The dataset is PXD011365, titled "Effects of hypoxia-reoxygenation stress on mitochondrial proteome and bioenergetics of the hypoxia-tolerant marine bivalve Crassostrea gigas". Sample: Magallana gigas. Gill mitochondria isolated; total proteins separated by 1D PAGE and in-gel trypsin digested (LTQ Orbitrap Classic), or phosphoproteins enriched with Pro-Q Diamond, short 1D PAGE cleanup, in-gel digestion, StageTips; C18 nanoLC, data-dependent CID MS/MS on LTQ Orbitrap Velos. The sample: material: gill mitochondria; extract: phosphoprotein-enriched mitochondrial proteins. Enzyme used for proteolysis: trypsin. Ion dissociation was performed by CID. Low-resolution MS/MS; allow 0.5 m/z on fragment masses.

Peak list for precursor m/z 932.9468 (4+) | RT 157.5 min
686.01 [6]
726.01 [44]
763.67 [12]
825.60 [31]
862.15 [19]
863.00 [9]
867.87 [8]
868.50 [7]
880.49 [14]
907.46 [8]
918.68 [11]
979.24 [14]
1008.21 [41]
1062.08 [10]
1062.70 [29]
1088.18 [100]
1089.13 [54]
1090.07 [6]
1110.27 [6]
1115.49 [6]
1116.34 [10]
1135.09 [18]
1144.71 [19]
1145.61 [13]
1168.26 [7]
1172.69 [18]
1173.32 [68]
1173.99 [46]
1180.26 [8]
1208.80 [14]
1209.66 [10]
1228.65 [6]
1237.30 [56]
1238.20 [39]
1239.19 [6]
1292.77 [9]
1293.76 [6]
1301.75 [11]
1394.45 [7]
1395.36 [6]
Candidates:
* LVDGC(cam)YSFWQGGALPLIHMVLAQEHNDNLSSEK (confidence 90%)
PTMs: carbamidomethylation on C5
Molecular formula: C165H250N44O51S2
Error: -4.9 ppm
Share of listed intensity explained: 48%
Observed mass: 3727.758 Da
Order taken from the database: L1-V2, D3-F8, G12-A13, P15-H18, M19-Q23, E24-K33
Explained peaks: 726.01 = y19^3, 763.67 = y20^3, 867.87 = y24^3, 1008.21 = b18^2, 1088.18 = y19^2, 1144.71 = y20^2, 1172.69 = y10, 1173.32 = y31^3, 1208.80 = y22^2, 1237.30 = y23^2, 1394.45 = y25^2